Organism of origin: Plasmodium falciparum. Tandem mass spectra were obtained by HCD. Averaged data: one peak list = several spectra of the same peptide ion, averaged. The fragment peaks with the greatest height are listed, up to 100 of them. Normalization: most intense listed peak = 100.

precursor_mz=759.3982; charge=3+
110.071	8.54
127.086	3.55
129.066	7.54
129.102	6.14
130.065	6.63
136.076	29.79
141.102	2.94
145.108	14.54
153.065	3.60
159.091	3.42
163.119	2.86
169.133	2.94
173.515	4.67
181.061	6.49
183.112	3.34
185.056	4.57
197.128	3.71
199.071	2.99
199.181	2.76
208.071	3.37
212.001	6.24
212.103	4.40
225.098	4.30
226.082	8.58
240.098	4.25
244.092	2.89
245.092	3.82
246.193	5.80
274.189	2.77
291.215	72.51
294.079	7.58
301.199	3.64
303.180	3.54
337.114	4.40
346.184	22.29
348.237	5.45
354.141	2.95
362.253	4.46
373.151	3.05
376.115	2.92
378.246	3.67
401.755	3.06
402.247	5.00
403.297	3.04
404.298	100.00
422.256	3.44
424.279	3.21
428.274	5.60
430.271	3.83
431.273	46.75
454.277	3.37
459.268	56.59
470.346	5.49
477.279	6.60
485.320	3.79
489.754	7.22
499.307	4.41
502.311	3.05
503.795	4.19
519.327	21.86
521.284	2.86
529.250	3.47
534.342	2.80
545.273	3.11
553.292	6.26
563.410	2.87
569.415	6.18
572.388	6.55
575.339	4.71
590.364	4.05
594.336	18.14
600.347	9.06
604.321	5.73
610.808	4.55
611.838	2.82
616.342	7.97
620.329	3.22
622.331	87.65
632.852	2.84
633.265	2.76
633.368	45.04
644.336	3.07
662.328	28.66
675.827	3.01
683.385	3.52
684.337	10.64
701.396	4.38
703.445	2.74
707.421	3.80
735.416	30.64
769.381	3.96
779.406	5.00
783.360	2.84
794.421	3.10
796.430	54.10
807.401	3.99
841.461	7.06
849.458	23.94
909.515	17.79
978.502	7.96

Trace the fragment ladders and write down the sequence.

For precursor m/z 759.3982 and charge 3+: neutral mass 2275.173 Da.

The y ladder begins at 19.018 (water plus a proton) and is read from the C-terminus:
y1 291.215: +272.197 = K(+144.10)
y2 404.298: +113.083 = L/I
y3 519.327: +115.029 = D
y4 633.368: +114.041 = N
y5 796.430: +163.062 = Y
y6 909.515: +113.085 = L/I
The last y ion falls 1366.67 short of MH+, which corresponds to a gap, not read here

In the b series, reading runs from the N-terminus and begins at a proton (1.007):
b2 346.184: +345.177 = a gap consistent with N + S, after taking off the terminal +144.10
b3 459.268: +113.084 = L/I
b4 622.331: +163.063 = Y
b5 735.416: +113.085 = L/I
b6 849.458: +114.042 = N
b7 978.502: +129.044 = E

The complement of y 909.515 lies 389.17 from b 978.502: a gap, not read here

From these steps alone: <345.177>LYLNE<389.17>LYNDLK(+144.10). L stands for leucine or isoleucine, which have the same mass.

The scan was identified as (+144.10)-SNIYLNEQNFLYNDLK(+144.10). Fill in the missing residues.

- (+144.10)-SN: calculated 345.177, observed 345.177
- QNF: calculated 389.170, observed 389.17
The whole peptide comes to 2275.173 Da, against 2275.173 measured.

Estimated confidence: confident
Identified fragments: 136.076 = Imm-Y, 145.108 = cleaved tag, 226.082 = internal-NE-H2O, 244.092 = internal-NE, 274.189 = y1-NH3, 291.215 = y1, 346.184 = b2, 404.298 = y2, 431.273 = a3, 459.268 = b3, 519.327 = y3, 594.336 = a4, 604.321 = b4-H2O, 616.342 = y4-NH3, 622.331 = b4, 633.368 = y4, 644.336 = y14+++, 707.421 = a5, 735.416 = b5, 779.406 = y5-NH3, 796.430 = y5, 849.458 = b6, 909.515 = y6, 978.502 = b7